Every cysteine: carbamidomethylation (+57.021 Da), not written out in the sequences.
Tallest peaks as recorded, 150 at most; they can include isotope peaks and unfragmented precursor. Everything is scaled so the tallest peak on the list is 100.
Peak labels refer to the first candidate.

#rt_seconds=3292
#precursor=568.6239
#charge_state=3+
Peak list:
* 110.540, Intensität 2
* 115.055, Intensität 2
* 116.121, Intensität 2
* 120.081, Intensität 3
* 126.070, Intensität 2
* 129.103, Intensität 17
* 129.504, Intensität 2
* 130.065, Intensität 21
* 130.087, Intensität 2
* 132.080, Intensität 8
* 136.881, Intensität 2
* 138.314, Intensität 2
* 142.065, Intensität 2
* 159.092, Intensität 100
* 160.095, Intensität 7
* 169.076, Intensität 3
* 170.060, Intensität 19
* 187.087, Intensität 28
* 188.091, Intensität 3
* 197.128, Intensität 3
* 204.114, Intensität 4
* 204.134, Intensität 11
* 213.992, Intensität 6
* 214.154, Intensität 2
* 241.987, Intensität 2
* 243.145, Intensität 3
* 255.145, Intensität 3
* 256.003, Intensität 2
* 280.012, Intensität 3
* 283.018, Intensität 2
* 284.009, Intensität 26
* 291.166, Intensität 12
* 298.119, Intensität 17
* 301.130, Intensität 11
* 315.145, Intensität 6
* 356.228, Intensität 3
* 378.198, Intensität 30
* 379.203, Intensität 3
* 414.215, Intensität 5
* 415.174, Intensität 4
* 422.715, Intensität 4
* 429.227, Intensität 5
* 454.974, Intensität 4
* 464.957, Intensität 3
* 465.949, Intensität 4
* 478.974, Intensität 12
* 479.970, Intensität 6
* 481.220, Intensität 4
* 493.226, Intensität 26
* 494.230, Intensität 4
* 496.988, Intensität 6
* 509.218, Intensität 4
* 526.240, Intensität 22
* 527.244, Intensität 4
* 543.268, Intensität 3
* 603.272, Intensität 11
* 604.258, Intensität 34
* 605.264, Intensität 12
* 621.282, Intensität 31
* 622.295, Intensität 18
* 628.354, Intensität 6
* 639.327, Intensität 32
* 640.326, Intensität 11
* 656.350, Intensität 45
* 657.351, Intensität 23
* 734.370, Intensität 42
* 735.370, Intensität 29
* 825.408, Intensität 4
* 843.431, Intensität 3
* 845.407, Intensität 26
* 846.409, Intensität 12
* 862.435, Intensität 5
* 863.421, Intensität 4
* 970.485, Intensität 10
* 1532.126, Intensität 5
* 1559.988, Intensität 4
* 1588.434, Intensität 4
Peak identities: y2 204.134, y3 291.166, y4 378.198, y5 493.226, y6 621.282, y7 734.370, y8 862.435, b2 243.145, b3 429.227, b4 543.268, b5 656.350, b7 970.485, y1-H2O 129.103, y1-NH3 130.087, y6-H2O 603.272, y6-NH3 604.258, y8-NH3 845.407, y8-H2O++ 422.715, b4-NH3 526.240, b5-NH3 639.327, b6-NH3 825.408, a5 628.354, int. NW 301.130, int. WQ 315.145, int. WNI 414.215, int. NWN 415.174, immonium W 159.092, immonium W M+1 160.095, y4 M+1 379.203, y5 M+1 494.230, b4-NH3 M+1 527.244, y6-NH3 M+1 605.264, b5-NH3 M+1 640.326, b5 M+1 657.351, y7 M+1 735.370, y8-NH3 M+1 846.409
Candidates:
- KNWNIWQIQDSSGK | secure
Mods: none
Monoisotopic mass: 1702.8427 Da
Explained intensity: 71%
Cleavages seen: 11 of 13
Source protein: Collagen alpha-1(IX) chain (COL9A1, P20849)
Position in protein: 126-139
Observed mass: 1702.850 Da

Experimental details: The sample material stems from Homo sapiens. Digestion of the proteins employed trypsin. Spectra were acquired by HCD fragmentation.